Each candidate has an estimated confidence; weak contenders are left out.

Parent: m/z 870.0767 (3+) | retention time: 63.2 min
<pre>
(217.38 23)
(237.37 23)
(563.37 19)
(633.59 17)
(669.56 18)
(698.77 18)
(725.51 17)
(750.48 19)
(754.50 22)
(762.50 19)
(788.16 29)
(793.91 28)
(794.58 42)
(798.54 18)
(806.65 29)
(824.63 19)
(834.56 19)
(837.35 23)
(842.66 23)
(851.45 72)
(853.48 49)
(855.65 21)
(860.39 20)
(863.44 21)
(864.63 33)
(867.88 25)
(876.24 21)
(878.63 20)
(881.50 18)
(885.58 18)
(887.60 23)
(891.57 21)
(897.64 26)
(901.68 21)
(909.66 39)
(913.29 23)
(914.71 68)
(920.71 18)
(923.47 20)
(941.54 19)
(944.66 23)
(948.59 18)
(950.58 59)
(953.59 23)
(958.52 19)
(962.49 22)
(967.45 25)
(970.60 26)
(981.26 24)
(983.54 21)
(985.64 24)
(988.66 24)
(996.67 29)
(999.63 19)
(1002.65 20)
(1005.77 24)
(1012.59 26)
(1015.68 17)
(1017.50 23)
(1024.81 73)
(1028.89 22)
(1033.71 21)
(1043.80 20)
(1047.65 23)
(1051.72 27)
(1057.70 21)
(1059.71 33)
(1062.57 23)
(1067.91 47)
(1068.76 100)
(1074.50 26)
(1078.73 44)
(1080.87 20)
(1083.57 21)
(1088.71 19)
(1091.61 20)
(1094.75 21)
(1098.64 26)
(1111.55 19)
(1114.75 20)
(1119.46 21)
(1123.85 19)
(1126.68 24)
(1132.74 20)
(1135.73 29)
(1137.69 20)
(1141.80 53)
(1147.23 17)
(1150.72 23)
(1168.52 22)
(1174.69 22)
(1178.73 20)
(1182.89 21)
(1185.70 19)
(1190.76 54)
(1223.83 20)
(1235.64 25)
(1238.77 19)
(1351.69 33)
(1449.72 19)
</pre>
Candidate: NDPFSGYSGAFNC[Carbamidomethyl]LKSGAGDVAFVK - high, 99%
Mods: carbamidomethylation on C13; Calculated monoisotopic mass: 2607.2064 Da; Error: +0.7 ppm; Bond coverage: 11 of 24; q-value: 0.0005; Neutral mass: 2607.208 Da; Order taken from the database: N1-P3, G6-Y7, S8-G9, A10-N12, C13-L14, A18-D20, V21-K25
Assigned peaks: {"563.37": "y5", "806.65": "y8", "842.66": "y16 2+", "851.45": "b8-NH3", "863.44": "y9", "914.71": "y18 2+", "950.58": "y10", "1024.81": "y20 2+", "1067.91": "y21 2+", "1078.73": "y11", "1141.80": "y22 2+", "1351.69": "y13"}

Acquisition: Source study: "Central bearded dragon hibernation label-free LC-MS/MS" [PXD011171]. Species of origin: Pogona vitticeps. The digest was prepared with trypsin. The peptides were measured on Orbitrap Fusion Lumos. Fragment tolerance: 0.5 m/z.